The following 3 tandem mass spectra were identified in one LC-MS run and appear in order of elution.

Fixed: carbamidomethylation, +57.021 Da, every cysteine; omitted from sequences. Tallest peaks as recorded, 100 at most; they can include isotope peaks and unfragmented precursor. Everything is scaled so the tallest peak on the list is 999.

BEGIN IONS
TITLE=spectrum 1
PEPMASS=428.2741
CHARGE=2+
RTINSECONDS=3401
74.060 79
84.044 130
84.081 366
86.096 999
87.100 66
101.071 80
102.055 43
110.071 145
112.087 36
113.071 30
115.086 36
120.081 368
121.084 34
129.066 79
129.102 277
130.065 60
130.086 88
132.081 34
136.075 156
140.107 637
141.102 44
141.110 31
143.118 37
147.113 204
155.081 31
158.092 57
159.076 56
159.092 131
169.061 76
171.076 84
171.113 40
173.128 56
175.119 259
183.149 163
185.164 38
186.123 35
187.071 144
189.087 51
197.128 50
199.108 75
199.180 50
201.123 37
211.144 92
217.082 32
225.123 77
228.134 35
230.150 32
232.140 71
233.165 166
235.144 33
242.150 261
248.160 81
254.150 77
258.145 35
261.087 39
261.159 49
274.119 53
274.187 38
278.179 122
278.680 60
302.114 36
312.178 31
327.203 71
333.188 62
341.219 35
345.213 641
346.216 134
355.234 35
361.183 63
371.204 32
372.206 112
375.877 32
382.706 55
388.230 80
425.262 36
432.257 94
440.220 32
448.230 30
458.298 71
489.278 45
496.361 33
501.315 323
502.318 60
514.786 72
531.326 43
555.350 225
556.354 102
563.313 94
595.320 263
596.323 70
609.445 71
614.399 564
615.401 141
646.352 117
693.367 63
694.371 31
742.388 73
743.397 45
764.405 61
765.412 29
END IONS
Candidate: GK(prop)ILNVR
Confidence in the match: fairly confident, 90%
Close rivals: none
Bonds covered: 5 of 6
Annotation:
  86.096 immonium L/I
  87.100 immonium L/I 13C
  112.087 immonium R-NH3
  158.092 y1-NH3
  175.119 y1
  225.123 b2-NH3
  242.150 b2
  274.187 y2
  327.203 internal LNV
  341.219 b6++
  355.234 b3
  371.204 y3-NH3
  388.230 y3
  501.315 y4
  502.318 y4 13C
  614.399 y5
  615.401 y5 13C

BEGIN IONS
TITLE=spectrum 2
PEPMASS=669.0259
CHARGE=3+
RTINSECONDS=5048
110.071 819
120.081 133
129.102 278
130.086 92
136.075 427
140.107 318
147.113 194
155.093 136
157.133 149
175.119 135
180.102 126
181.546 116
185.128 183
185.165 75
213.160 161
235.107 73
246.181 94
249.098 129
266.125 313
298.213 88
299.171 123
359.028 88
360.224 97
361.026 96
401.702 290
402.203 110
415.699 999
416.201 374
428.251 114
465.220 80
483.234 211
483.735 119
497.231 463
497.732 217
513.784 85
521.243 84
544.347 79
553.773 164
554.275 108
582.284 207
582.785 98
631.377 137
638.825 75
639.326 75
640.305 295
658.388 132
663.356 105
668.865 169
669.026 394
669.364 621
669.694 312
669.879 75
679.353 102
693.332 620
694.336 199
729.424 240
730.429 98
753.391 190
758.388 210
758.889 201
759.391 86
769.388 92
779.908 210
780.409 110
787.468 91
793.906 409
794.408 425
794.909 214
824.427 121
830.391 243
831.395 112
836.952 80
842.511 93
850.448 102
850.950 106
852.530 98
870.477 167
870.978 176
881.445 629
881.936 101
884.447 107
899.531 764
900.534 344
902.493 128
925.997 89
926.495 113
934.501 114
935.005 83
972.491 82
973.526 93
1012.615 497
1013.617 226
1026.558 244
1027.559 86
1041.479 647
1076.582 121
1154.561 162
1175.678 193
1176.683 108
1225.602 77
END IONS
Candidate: HQAQIDHYLGLANK(prop)NVK
Confidence in the match: fairly confident, 90%
Close rivals: none
Bonds covered: 14 of 16
Taxon: Homo sapiens
Annotation:
  110.071 immonium H
  129.102 y1-H2O
  130.086 y1-NH3
  136.075 immonium Y
  147.113 y1
  157.133 internal LA-CO
  185.128 internal LA
  246.181 y2
  249.098 b2-NH3
  266.125 b2
  299.171 internal NK(prop)
  360.224 y3
  415.699 b7++
  416.201 b7++ 13C
  465.220 b4
  497.231 b8++
  497.732 b8++ 13C
  544.347 y4
  553.773 b9++
  554.275 b9++ 13C
  582.284 b10++
  582.785 b10++ 13C
  638.825 b11++
  639.326 b11++ 13C
  658.388 y5
  663.356 parent-NH3+++
  669.026 parent+++
  669.364 parent+++ 13C
  669.694 parent+++ 13C2
  693.332 b6
  694.336 b6 13C
  729.424 y6
  730.429 y6 13C
  830.391 b7
  831.395 b7 13C
  842.511 y7
  870.477 y15++
  870.978 y15++ 13C
  899.531 y8
  900.534 y8 13C
  925.997 y16-NH3++
  926.495 y16-NH3++ 13C
  934.501 y16++
  935.005 y16++ 13C
  1012.615 y9
  1013.617 y9 13C
  1175.678 y10
  1176.683 y10 13C

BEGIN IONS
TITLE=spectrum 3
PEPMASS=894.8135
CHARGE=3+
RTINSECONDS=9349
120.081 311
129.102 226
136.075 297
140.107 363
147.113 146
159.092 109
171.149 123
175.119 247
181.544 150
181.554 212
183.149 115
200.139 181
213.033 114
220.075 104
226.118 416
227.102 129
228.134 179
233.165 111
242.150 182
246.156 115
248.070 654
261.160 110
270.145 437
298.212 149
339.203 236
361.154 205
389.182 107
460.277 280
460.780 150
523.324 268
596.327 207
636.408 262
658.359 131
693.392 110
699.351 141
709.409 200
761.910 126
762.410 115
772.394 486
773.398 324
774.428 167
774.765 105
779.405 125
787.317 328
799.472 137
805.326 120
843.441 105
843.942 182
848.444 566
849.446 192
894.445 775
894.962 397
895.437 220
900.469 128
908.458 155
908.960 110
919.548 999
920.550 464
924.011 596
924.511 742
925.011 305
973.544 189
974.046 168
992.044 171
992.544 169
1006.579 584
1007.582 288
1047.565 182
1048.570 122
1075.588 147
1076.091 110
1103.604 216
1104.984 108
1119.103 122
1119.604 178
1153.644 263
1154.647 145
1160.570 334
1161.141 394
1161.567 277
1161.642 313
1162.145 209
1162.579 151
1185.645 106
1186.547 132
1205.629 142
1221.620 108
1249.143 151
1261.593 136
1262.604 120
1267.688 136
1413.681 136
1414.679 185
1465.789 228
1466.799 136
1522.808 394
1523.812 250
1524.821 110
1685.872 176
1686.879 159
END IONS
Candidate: SCLPQIK(prop)LYGPTNFSPIINHVAR via the M+1 peak
Confidence in the match: fairly confident, 90%
Close rivals: none
Bonds covered: 14 of 22
Taxon: Homo sapiens
Annotation:
  120.081 immonium F
  136.075 immonium Y
  175.119 y1
  220.075 a2
  246.156 y2
  248.070 b2
  339.203 internal LPQ
  361.154 b3
  460.277 y8++
  460.780 y8++ 13C
  523.324 internal PQIK(prop)
  596.327 y5
  636.408 internal PQIK(prop)L
  699.351 b6
  709.409 y6
  761.910 y14++
  762.410 y14++ 13C
  774.428 y20+++
  774.765 y20+++ 13C
  799.472 internal PQIK(prop)LY
  843.441 y15++
  843.942 y15++ 13C
  919.548 y8
  920.550 y8 13C
  992.044 y17++
  992.544 y17++ 13C
  1006.579 y9
  1007.582 y9 13C
  1103.604 y19-H2O++
  1153.644 y10
  1154.647 y10 13C
  1161.141 y20++
  1161.642 y20++ 13C
  1162.145 y20++ 13C2
  1267.688 y11
  1465.789 y13
  1466.799 y13 13C
  1522.808 y14
  1523.812 y14 13C
  1524.821 y14 13C2
  1685.872 y15
  1686.879 y15 13C

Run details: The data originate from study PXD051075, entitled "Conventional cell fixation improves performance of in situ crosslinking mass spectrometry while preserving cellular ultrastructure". The study's record names Escherichia coli and Homo sapiens. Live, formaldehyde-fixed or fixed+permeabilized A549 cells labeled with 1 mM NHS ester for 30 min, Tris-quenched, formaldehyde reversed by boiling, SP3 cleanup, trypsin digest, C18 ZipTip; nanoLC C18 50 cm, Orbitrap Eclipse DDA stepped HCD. Recorded for this sample: strain: A549; material: cells; treatment: no fixation; dose: 1 mM labeling reagent; time: 30 min labeling; medium: Ham's F-12K with 10% FBS. Peptides were produced with trypsin as the protease. Instrument and fragmentation method: Orbitrap Eclipse, HCD.